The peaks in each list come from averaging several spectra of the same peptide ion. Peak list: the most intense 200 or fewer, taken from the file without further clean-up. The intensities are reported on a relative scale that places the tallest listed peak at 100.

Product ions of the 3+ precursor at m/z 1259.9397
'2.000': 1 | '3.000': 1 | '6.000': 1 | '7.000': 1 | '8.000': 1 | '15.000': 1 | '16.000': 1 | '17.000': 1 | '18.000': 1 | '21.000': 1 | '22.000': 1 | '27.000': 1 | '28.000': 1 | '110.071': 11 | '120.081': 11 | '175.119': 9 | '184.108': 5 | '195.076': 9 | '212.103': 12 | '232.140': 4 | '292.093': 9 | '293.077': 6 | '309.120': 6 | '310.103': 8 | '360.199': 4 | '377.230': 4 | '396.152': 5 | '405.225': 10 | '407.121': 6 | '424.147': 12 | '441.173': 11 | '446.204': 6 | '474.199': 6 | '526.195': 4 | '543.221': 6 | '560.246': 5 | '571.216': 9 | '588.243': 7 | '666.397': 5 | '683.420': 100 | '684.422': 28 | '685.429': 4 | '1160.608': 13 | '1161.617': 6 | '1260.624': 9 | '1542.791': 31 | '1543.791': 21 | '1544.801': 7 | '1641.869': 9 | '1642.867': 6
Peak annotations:
y1 175.12
y2 232.14
y3 360.20
y6 683.42
y10 1160.61
y14 1542.79
y15 1641.87
b2 212.10
b4 441.17
b5 588.24
y6-NH3 666.40
b2-NH3 195.08
b3-H2O 309.12
b3-NH3 310.10
b4-NH3 424.15
b5-NH3 571.22
a2 184.11
a5 560.25
internal-PGHI 405.23
internal-PDNF 474.20
immonium H 110.07
immonium F 120.08
y6 13C 684.42
y6 13C2 685.43
y10 13C 1161.62
y14 13C 1543.79
y14 13C2 1544.80
y15 13C 1642.87
Peptide call: NPDNFFAENEQAAFHPGHIVPGLDFTNDPLLQGR, 0.90
Cleavages seen: 10 of 33
Source protein: Catalase HPII (katE, P21179)
Position in protein: 378-411

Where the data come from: In terms of species, the sample is from Escherichia coli. Acquired with HCD fragmentation.